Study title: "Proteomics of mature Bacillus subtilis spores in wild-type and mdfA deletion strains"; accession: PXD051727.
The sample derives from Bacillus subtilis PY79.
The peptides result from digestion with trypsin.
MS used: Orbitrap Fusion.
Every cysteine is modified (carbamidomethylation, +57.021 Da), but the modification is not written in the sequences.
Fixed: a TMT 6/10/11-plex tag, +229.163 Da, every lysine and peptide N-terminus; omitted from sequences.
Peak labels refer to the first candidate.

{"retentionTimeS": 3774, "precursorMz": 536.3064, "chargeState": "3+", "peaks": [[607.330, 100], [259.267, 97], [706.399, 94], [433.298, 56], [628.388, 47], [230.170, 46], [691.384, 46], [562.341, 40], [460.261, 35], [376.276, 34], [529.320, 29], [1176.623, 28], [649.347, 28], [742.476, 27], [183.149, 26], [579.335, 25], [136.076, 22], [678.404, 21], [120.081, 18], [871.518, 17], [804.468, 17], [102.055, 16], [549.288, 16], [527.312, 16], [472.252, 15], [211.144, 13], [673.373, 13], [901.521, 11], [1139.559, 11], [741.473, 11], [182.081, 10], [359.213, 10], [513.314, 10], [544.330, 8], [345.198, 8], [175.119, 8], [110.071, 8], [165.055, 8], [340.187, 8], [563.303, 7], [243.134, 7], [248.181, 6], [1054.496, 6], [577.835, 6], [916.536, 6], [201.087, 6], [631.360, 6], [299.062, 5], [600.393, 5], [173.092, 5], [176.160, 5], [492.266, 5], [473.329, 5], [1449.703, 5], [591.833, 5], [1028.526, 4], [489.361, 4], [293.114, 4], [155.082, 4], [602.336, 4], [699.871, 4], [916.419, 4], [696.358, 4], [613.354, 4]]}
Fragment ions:
m/z 607.330: b_3
m/z 706.399: b_4
m/z 433.298: y_2
m/z 230.170: tag ion
m/z 691.384: y_4
m/z 562.341: y_3
m/z 460.261: b_2
m/z 376.276: y_1
m/z 183.149: internal-PL-CO
m/z 579.335: a_3
m/z 678.404: a_4
m/z 120.081: F immonium
m/z 804.468: y_5
m/z 102.055: E immonium
m/z 211.144: internal-PL
m/z 673.373: y_4-H2O
m/z 901.521: y_6
m/z 359.213: b_1
m/z 544.330: y_3-H2O
m/z 340.187: internal-PLE
m/z 243.134: internal-LE
m/z 916.536: b_6
Match: ETFVPLEEGK
Conf.: 99%
Competing matches: none found
Mods: only the fixed ones
Monoisotopic mass: 1605.9020 Da
Mass error: -2.9 ppm
Intensity explained: 55%
Backbone bonds with an ion: 9 of 9
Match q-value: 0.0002
Order not shown by the fragments: none